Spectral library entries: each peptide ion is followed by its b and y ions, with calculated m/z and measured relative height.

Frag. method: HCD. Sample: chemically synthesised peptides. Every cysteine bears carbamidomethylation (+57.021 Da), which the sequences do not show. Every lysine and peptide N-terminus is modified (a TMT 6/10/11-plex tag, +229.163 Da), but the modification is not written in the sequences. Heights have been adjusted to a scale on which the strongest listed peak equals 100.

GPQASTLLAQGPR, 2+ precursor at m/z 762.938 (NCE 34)
(287.192;100) [b1+]
(884.504;56) [b7+]
(997.588;47) [b8+]
(1238.685;47) [y12+]
(942.537;46) [y9+]
(771.420;44) [b6+]
(512.303;39) [b3+]
(1013.574;38) [y10+]
(583.340;35) [b4+]
(1068.625;35) [b9+]
(329.193;26) [y3+]
(528.289;22) [y5+]
(670.372;21) [b5+]
(1196.684;21) [b10+]
(641.373;18) [y6+]
(855.505;18) [y8+]
(175.119;17) [y1+]
(457.252;15) [y4+]
(272.172;14) [y2+]
(619.846;13) [y12++]
(1253.705;12) [b11+]
(1350.758;12) [b12+]
(384.244;8) [b2+]
(1141.632;8) [y11+]

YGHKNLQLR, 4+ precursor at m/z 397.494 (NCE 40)
(450.255;100) [b2+]
(175.119;68) [y1+]
(393.234;34) [b1+]
(294.161;16) [b3++]
(416.262;16) [y3+]
(643.389;14) [y5+]
(288.203;13) [y2+]
(529.346;12) [y4+]
(500.827;7) [y6++]
(353.543;5) [b5+++]
(391.238;5) [b6+++]
(472.790;5) [b4++]
(529.811;5) [b5++]
(587.314;4) [b3+]
(315.529;3) [b4+++]

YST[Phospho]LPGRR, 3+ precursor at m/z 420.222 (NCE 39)
(175.119;100) [y1+]
(485.294;78) [y4+]
(243.151;76) [y4++]
(393.234;65) [b1+]
(388.242;32) [y3+]
(480.266;14) [b2+]
(299.693;13) [y5++]
(331.220;3) [y2+]
(194.624;1) [y3++]

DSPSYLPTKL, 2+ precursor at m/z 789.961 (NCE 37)
(687.460;100) [y4+]
(345.197;52) [b1+]
(779.377;43) [b5+]
(432.229;42) [b2+]
(892.461;36) [b6+]
(800.544;19) [y5+]
(616.314;17) [b4+]
(489.360;14) [y2+]
(724.414;13) [b9++]
(1147.692;11) [y8+]
(590.407;5) [y3+]
(1234.724;5) [y9+]
(963.608;4) [y6+]
(1050.640;3) [y7+]
(1090.562;3) [b8+]

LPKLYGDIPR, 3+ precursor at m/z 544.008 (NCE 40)
(623.384;100) [b7++]
(385.256;73) [y3+]
(644.385;59) [y9++]
(343.254;39) [b1+]
(175.119;34) [y1+]
(272.172;23) [y2+]
(455.828;11) [b4++]
(399.286;9) [b3++]
(720.367;9) [y6+]
(833.452;8) [y7+]
(557.304;7) [y5+]
(537.360;6) [b5++]
(679.926;5) [b8++]
(1245.761;3) [b7+]
(500.283;2) [y4+]
(595.858;2) [y8++]
(728.452;2) [b9++]
(1287.762;2) [y9+]

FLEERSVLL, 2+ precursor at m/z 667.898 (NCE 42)
(619.365;100) [b3+]
(377.239;97) [b1+]
(452.758;70) [b5++]
(490.323;69) [b2+]
(716.430;53) [y6+]
(748.408;43) [b4+]
(587.388;36) [y5+]
(245.186;35) [y2+]
(496.274;33) [b6++]
(545.808;24) [b7++]
(958.557;23) [y8+]
(845.473;22) [y7+]
(602.350;15) [b8++]
(132.102;14) [y1+]
(904.509;3) [b5+]
(991.541;2) [b6+]
(344.254;1) [y3+]

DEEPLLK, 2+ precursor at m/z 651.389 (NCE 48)
(345.197;100) [b1+]
(474.240;76) [b2+]
(376.276;63) [y1+]
(603.282;54) [b3+]
(489.360;32) [y2+]
(700.335;27) [b4+]
(699.497;23) [y4+]
(813.419;12) [b5+]
(602.444;8) [y3+]
(926.503;3) [b6+]
(957.582;1) [y6+]

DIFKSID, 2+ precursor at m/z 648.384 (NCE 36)
(525.323;100) [b5++]
(345.197;78) [b1+]
(951.571;54) [y6+]
(458.281;51) [b2+]
(838.487;46) [y5+]
(581.865;44) [b6++]
(481.807;43) [b4++]
(605.350;35) [b3+]
(691.419;35) [y4+]